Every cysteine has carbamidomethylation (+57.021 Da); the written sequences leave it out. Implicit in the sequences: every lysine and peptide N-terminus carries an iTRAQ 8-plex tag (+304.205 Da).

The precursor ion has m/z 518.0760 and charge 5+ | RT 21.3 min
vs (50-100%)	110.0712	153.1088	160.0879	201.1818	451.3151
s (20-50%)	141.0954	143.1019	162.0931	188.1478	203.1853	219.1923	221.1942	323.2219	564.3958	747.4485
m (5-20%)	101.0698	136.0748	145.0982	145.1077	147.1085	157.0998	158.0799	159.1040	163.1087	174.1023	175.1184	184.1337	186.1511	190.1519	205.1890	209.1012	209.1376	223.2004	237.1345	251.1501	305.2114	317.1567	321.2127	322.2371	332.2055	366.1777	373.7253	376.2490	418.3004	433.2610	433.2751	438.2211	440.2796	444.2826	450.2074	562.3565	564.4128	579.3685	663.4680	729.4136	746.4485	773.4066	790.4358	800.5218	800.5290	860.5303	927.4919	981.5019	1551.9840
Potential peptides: {"QQTQHAVEGDCDIHVLK": "99%"}
Modifications: only the fixed ones | Elemental formula: C96[13C]14H180N32[15N]2O35S | Error: -1.7 ppm | Intensity explained: 25% | Cleavages seen: 8 of 16 | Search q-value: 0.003 | From protein: Alpha-2-HS-glycoprotein (AHSG, P12763) | Location: 104-120 | Precursor neutral mass: 2585.344 Da
Explained peaks:
- immonium Q, 101.07
- immonium H, 110.07
- y5+++, 305.21
- DIH internal, 366.18
- b1, 433.28
- y1, 451.32
- y2, 564.40
- y3, 663.47
- b4-NH3, 773.41
- b4, 790.44
- y4, 800.53
- b5, 927.49
- b6-NH3, 981.50

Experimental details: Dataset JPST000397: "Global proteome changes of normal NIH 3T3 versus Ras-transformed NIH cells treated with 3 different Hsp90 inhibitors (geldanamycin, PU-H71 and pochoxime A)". Source organism: Mus musculus. Sample conditions: material: cultured fibroblast cells; time: 24 h treatment; medium: DMEM with 10% fetal bovine serum; mixed in run: normal NIH-3T3 and Ras-transformed NIH-3T3 cells treated with vehicle (DMSO), geldanamycin, PU-H71 or pochoxime A. Proteins were digested with trypsin. Analysis was carried out on TripleTOF 5600.